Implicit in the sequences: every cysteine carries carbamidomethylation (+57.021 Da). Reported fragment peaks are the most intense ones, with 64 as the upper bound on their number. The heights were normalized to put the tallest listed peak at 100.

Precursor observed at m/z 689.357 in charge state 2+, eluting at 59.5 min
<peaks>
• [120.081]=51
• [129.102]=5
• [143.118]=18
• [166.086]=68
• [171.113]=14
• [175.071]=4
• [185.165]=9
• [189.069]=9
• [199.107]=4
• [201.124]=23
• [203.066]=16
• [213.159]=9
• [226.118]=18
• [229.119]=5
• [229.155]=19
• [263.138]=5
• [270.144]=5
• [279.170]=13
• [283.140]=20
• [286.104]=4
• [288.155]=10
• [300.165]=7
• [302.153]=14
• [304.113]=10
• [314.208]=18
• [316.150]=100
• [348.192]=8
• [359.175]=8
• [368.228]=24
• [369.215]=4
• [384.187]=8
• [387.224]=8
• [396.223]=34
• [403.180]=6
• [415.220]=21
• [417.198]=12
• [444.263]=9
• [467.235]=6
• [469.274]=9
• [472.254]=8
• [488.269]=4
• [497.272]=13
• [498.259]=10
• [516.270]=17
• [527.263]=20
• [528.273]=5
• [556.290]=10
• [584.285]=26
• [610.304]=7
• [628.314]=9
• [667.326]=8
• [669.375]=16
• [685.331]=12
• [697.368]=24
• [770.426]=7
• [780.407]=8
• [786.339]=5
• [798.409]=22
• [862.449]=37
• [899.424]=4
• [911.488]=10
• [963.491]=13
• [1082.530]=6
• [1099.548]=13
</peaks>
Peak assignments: 316.150 (b3); 166.086 (y1); 120.081 (imm. F); 862.449 (y8); 396.223 (int PQGI); 584.285 (int PQGIMG); 201.124 (int VT); 798.409 (b8); 415.220 (b4); 527.263 (int PQGIM); 283.140 (int PQG); 143.118 (int GI-28); 226.118 (int PQ); 314.208 (int LVT); 516.270 (b5); 203.066 (b2); 171.113 (int GI); 302.153 (int GIM); 1099.548 (b11); 963.491 (y9); 279.170 (y2); 288.155 (a3); 498.259 (b5-18); 911.488 (b9); 185.165 (int LV-28); 189.069 (int MG); 213.159 (int LV); 384.187 (int TPQG); 387.224 (a4); 359.175 (int GIMG); 467.235 (y4); 1082.530 (b11-17); 229.119 (int DL); 199.107 (int TP); 175.071 (a2); 488.269 (a5)
Proposed sequence: SDLVTPQGIMGIF (confidence 99%)
PTMs: none; Backbone bonds with an ion: 8 of 12; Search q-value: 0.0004

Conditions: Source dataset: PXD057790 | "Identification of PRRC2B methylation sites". In terms of species, the sample is from Homo sapiens. Conditions of this sample: strain: HEK 293T; extract: chymotrypsin digest. Enzymatic digestion was performed using chymotrypsin. MS2 spectra: HCD, acquired on Q Exactive.